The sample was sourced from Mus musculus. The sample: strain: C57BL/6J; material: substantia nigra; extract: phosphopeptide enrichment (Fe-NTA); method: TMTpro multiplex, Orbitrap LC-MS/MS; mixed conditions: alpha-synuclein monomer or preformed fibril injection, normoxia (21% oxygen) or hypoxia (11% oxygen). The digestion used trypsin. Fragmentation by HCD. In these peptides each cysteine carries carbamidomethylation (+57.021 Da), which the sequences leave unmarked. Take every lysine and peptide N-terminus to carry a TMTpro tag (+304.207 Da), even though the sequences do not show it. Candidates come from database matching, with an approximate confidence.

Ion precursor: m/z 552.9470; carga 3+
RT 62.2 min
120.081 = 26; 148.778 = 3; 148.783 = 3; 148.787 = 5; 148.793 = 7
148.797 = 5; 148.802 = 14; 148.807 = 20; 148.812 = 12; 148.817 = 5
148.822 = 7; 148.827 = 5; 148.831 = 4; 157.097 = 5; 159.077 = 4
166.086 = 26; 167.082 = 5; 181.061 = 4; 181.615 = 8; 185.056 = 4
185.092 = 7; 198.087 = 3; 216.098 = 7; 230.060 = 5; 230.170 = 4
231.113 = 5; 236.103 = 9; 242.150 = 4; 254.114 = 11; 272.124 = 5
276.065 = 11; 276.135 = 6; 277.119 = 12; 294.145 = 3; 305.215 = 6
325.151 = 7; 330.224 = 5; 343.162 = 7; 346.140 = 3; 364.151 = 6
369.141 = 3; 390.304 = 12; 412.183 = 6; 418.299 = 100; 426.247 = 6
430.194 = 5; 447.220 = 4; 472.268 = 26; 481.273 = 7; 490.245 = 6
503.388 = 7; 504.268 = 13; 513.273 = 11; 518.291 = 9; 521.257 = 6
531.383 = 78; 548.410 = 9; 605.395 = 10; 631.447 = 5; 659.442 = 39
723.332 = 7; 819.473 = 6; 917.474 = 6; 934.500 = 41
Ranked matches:
- LLQCDPSSASQF | near certain
PTMs: only the fixed ones
Molecular formula: C65[13C]7H114N16[15N]2O24S
Theoretical neutral mass: 1655.8150 Da
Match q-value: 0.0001
Measured neutral mass: 1655.819 Da
Residues whose order the peaks leave open: P6-S10
Peak assignments: 120.08: immonium F, 157.10: int. PS-CO, 159.08: int. SA, 166.09: y1, 167.08: int. PS-H2O, 185.09: int. PS, 198.09: int. SQ-H2O, 216.10: int. SQ, 242.15: int. LQ, 254.11: int. PSS-H2O, 272.12: int. PSS, 276.07: int. CD, 276.14: y2-H2O, 277.12: y2-NH3, 294.15: y2, 305.22: intact tag, 343.16: int. PSSA, 364.15: y3-NH3, 390.30: a1, 418.30: b1, 430.19: int. PSSAS, 503.39: a2, 531.38: b2, 631.45: a3, 659.44: b3, 723.33: y7, 819.47: b4, 917.47: b5-NH3, 934.50: b5